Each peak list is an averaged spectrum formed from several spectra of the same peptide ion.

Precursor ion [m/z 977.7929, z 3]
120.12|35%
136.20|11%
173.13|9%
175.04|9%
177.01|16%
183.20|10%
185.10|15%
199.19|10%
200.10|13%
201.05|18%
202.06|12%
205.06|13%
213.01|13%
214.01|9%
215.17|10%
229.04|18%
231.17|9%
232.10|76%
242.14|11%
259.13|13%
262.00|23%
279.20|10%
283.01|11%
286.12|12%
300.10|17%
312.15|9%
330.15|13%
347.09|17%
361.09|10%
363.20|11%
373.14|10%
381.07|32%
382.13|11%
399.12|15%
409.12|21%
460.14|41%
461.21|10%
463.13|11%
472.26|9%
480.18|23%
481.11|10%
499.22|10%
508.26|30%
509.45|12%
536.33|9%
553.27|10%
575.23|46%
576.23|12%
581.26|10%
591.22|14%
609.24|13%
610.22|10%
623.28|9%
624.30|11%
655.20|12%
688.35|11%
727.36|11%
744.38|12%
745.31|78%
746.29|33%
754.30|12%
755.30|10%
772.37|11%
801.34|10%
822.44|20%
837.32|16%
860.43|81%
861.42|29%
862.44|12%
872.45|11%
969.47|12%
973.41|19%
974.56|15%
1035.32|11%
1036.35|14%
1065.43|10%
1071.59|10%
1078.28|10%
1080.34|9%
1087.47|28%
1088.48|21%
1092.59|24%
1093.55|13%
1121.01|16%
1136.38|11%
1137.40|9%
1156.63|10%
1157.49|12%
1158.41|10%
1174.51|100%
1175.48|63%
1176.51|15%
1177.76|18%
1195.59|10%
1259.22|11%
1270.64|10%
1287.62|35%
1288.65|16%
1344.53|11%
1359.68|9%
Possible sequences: {"GFGFVTYGSAEEVNNAISN(deam)LDGIDLDGR": 0.90, "GFGFVTYGSAEEVN(deam)NAISNLDGIDLDGR": 0.05}
These differ only in where the modification sits.
Formula: C127H191N33O47
Calculated monoisotopic mass: 2930.3570 Da
Peak labels (first sequence): {"y1": 175.04, "y2": 232.10, "y3": 347.09, "y4": 460.14, "y5": 575.23, "y6": 688.35, "y7": 745.31, "y7(2+)": 373.14, "y8": 860.43, "y9": 973.41, "y11": 1175.48, "y13": 1359.68, "b2": 205.06, "b3": 262.00, "b4": 409.12, "b5": 508.26, "b6": 609.24, "b7": 772.37, "b13": 1344.53, "b16(2+)": 822.44, "b20(2+)": 1036.35, "y11-H2O": 1157.49, "b6-H2O": 591.22, "b7-H2O": 754.30, "a2": 177.01, "a5": 480.18, "a6": 581.26, "a8": 801.34, "Imm-F": 120.12, "y4+i": 461.21, "b5+i": 509.45, "y5+i": 576.23, "y7+i": 746.29, "y8+i": 861.42, "y9+i": 974.56, "y11-H2O+i": 1158.41, "y11+i": 1176.51}

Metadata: Sample species: Zea mays. Fragmentation method: HCD. Fragment tolerance: 0.5 m/z.